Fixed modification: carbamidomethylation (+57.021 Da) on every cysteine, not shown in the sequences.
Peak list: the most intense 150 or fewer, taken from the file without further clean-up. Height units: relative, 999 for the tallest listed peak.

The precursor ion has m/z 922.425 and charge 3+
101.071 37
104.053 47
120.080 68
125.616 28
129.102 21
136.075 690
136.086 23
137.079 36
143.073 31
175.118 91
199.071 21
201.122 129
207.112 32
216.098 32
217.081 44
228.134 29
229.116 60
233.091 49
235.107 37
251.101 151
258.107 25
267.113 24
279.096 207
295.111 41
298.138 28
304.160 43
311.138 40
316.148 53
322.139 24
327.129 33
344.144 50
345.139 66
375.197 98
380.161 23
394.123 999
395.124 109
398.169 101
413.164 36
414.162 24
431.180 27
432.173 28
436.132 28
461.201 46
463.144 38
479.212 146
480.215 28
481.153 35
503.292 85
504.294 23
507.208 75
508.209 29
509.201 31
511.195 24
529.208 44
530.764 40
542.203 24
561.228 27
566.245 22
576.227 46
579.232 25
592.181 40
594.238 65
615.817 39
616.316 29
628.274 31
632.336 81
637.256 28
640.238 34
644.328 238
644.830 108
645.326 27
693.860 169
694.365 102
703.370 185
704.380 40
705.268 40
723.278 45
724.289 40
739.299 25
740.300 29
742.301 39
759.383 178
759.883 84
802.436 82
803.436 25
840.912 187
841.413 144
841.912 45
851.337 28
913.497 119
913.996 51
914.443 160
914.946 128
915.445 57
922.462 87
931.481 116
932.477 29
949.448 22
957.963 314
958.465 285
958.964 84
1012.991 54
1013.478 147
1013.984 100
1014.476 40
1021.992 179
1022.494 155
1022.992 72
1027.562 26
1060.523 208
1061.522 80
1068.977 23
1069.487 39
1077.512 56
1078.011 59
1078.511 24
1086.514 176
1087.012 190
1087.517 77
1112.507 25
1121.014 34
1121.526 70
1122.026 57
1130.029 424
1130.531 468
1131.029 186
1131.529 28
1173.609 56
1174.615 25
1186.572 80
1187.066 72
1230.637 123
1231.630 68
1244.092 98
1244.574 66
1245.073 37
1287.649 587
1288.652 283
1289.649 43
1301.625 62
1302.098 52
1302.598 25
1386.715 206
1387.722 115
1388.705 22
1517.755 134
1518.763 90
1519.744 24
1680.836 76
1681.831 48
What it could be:
1. YDDLSEQSFYMVGGIEEVAEKAER (0.99)
Modifications: none
Theoretical neutral mass: 2764.2538 Da
Share of listed intensity explained: 88%
Protein: ATP synthase subunit beta (AXG93_1502s1050, A0A176WFE7)
Precursor neutral mass: 2764.253 Da
Annotated peaks:
y(1)	175.12
y(2)	304.16
y(3)	375.20
y(4)	503.29
y(5)	632.34
y(6)	703.37
y(7)	802.44
y(8)	931.48
y(9)	1060.52
y(9) 2+	530.76
y(10)	1173.61
y(11)	1230.64
y(11) 2+	615.82
y(12)	1287.65
y(12) 2+	644.33
y(13)	1386.72
y(13) 2+	693.86
y(14)	1517.76
y(14) 2+	759.38
y(15) 2+	840.91
y(16) 2+	914.44
y(17) 2+	957.96
y(18) 2+	1021.99
y(19) 2+	1086.51
y(20) 2+	1130.03
y(21) 2+	1186.57
y(22) 2+	1244.09
b(2)	279.10
b(3)	394.12
b(4)	507.21
b(5)	594.24
b(6)	723.28
b(7)	851.34
y(17)-NH3 2+	949.45
y(18)-H2O 2+	1012.99
y(18)-NH3 2+	1013.48
y(19)-H2O 2+	1077.51
y(20)-H2O 2+	1121.01
y(20)-NH3 2+	1121.53
b(5)-H2O	576.23
b(6)-H2O	705.27
a(2)	251.10
a(4)	479.21
a(5)	566.25
internal SE-H2O	199.07
internal LS	201.12
internal SF-CO	207.11
internal QS	216.10
internal SE	217.08
internal GGI	228.13
internal DL	229.12
internal SF	235.11
internal EQ	258.11
internal YM-CO	267.11
internal YM	295.11
internal DLS-H2O	298.14
internal FY	311.14
internal DLS	316.15
internal SEQ-H2O	327.13
internal DDL	344.14
internal SEQ	345.14
internal SFY-H2O	380.16
internal SFY	398.17
internal SEQS	432.17
internal SFYM	529.21
Imm-Q	101.07
Imm-M	104.05
Imm-F	120.08
Imm-Y	136.08
Imm-Y isotope	137.08
b(3) isotope	395.12
a(4) isotope	480.22
y(4) isotope	504.29
b(4) isotope	508.21
y(11) 2+ isotope	616.32
y(12) 2+ isotope	644.83
y(12) 2+ 2nd isotope	645.33
y(13) 2+ isotope	694.37
y(6) isotope	704.38
y(14) 2+ isotope	759.88
y(7) isotope	803.44
y(15) 2+ isotope	841.41
y(15) 2+ 2nd isotope	841.91
y(16) 2+ isotope	914.95
y(16) 2+ 2nd isotope	915.45
y(8) isotope	932.48
y(17) 2+ isotope	958.47
y(17) 2+ 2nd isotope	958.96
y(18)-NH3 2+ isotope	1013.98
y(18) 2+ isotope	1022.49
y(18) 2+ 2nd isotope	1022.99
y(9) isotope	1061.52
y(19)-H2O 2+ isotope	1078.01
y(19)-H2O 2+ 2nd isotope	1078.51
y(19) 2+ isotope	1087.01
y(19) 2+ 2nd isotope	1087.52
y(20)-NH3 2+ isotope	1122.03
y(20) 2+ isotope	1130.53
y(20) 2+ 2nd isotope	1131.03
y(20) 2+ 3rd isotope	1131.53
y(10) isotope	1174.62
y(21) 2+ isotope	1187.07
y(11) isotope	1231.63
y(12) isotope	1288.65
y(12) 2nd isotope	1289.65
y(13) isotope	1387.72
y(14) isotope	1518.76

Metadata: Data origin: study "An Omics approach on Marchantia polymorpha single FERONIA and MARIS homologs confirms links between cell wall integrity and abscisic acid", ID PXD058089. The sample was taken from Marchantia polymorpha. Conditions of this sample: run type: fraction series; material: thallus with rhizoids; pooled conditions: Tak-1, Tak-2, Mpfer-1, Mpmri-1; extract: strong cation exchange fractionation; fraction: SCX fraction 7. The peptides come from proteins digested with trypsin. The peptide ions were fragmented by HCD; the mass spectrometer was Q Exactive Plus.